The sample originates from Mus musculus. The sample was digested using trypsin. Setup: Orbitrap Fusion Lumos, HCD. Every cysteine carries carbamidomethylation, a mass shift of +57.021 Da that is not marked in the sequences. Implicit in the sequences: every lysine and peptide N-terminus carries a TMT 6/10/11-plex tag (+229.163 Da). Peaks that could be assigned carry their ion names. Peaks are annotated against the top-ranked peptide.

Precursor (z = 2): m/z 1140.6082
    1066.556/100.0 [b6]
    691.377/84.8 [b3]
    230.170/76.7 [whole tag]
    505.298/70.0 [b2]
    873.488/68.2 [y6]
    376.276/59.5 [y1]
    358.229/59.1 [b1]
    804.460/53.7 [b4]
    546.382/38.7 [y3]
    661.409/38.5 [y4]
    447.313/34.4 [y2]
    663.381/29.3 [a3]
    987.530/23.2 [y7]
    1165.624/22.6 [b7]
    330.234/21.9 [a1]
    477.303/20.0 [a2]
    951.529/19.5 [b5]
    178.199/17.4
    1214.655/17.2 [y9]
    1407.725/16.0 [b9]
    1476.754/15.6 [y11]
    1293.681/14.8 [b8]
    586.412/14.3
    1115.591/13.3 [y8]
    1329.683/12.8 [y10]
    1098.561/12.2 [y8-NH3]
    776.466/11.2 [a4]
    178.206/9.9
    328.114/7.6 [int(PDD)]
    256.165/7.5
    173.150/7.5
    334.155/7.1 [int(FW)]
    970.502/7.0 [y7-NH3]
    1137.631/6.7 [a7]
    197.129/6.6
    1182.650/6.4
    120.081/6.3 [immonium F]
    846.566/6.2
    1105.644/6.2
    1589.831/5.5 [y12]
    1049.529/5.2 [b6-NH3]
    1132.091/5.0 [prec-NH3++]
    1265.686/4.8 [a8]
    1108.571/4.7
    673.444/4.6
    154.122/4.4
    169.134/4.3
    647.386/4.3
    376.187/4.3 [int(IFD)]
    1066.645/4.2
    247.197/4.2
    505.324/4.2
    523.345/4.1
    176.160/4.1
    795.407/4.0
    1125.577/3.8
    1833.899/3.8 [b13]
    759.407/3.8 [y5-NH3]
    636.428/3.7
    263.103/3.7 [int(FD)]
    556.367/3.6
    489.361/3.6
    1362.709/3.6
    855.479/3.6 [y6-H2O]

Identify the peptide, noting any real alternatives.
QFWIFDVQNPDDVAK
Probability correct: 99%

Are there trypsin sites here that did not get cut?
None present.

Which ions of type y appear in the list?
y1, y2, y3, y4, y6, y7, y8, y9, y10, y11 and y12.

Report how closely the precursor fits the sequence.
Against the calculated m/z of 1140.6069, the error is +1.2 ppm.